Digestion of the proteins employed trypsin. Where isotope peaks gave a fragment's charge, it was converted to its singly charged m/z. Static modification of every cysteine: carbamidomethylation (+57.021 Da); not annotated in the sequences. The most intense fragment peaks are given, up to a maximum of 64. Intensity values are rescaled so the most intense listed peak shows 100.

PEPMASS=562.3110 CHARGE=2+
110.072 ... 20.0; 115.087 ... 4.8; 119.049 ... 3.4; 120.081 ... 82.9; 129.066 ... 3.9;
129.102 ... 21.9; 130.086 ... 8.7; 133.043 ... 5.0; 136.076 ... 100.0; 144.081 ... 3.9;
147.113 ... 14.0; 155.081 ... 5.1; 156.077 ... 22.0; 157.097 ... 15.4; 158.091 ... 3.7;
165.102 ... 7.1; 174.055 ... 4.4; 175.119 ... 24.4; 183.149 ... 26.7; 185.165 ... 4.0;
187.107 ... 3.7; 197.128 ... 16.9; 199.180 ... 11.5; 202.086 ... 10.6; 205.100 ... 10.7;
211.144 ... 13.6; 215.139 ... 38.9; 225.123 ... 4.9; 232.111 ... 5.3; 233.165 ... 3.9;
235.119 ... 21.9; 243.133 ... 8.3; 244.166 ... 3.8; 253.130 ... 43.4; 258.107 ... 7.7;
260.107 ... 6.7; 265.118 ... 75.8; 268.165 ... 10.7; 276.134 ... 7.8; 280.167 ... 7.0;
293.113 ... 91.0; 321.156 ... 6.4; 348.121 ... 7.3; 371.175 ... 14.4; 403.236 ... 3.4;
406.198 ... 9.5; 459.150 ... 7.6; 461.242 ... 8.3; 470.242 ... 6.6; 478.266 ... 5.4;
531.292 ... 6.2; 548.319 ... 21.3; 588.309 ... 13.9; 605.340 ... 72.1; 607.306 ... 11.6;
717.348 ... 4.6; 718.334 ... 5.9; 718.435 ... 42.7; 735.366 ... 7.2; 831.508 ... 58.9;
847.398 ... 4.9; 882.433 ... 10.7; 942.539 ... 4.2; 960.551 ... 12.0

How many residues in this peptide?
It has 9 residues.

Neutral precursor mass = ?
Mass (neutral) 1122.607 Da, computed as (m/z − 1.00728) × 2.

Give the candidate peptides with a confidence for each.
{"YELLGPLYR": "99%"}

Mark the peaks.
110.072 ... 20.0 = none; 115.087 ... 4.8 = none; 119.049 ... 3.4 = none; 120.081 ... 82.9 = none; 129.066 ... 3.9 = none;
129.102 ... 21.9 = none; 130.086 ... 8.7 = none; 133.043 ... 5.0 = none; 136.076 ... 100.0 = imm(Y); 144.081 ... 3.9 = none;
147.113 ... 14.0 = none; 155.081 ... 5.1 = int GP; 156.077 ... 22.0 = none; 157.097 ... 15.4 = none; 158.091 ... 3.7 = y1-NH3;
165.102 ... 7.1 = none; 174.055 ... 4.4 = none; 175.119 ... 24.4 = y1; 183.149 ... 26.7 = int PL-CO; 185.165 ... 4.0 = none;
187.107 ... 3.7 = none; 197.128 ... 16.9 = none; 199.180 ... 11.5 = none; 202.086 ... 10.6 = none; 205.100 ... 10.7 = none;
211.144 ... 13.6 = int PL; 215.139 ... 38.9 = int EL-CO; 225.123 ... 4.9 = int EL-H2O; 232.111 ... 5.3 = none; 233.165 ... 3.9 = none;
235.119 ... 21.9 = none; 243.133 ... 8.3 = int EL; 244.166 ... 3.8 = none; 253.130 ... 43.4 = none; 258.107 ... 7.7 = none;
260.107 ... 6.7 = none; 265.118 ... 75.8 = a2; 268.165 ... 10.7 = int LGP; 276.134 ... 7.8 = none; 280.167 ... 7.0 = none;
293.113 ... 91.0 = b2; 321.156 ... 6.4 = y2-NH3; 348.121 ... 7.3 = none; 371.175 ... 14.4 = none; 403.236 ... 3.4 = none;
406.198 ... 9.5 = b3; 459.150 ... 7.6 = none; 461.242 ... 8.3 = none; 470.242 ... 6.6 = none; 478.266 ... 5.4 = none;
531.292 ... 6.2 = y4-NH3; 548.319 ... 21.3 = y4; 588.309 ... 13.9 = y5-NH3; 605.340 ... 72.1 = y5; 607.306 ... 11.6 = none;
717.348 ... 4.6 = none; 718.334 ... 5.9 = none; 718.435 ... 42.7 = none; 735.366 ... 7.2 = none; 831.508 ... 58.9 = y7;
847.398 ... 4.9 = none; 882.433 ... 10.7 = none; 942.539 ... 4.2 = y8-H2O; 960.551 ... 12.0 = y8

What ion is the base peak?
The peak at m/z 136.076 is the ion imm(Y), which here means the immonium ion of tyrosine.

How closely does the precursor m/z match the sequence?
The calculated m/z is 562.3109, so the error is +0.1 ppm.

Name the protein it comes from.
Dedicator of cytokinesis protein 9 (A0A5Q0TYY9, Spodoptera frugiperda), residues 1722 to 1730 (not unique: other genes encoding it, 3).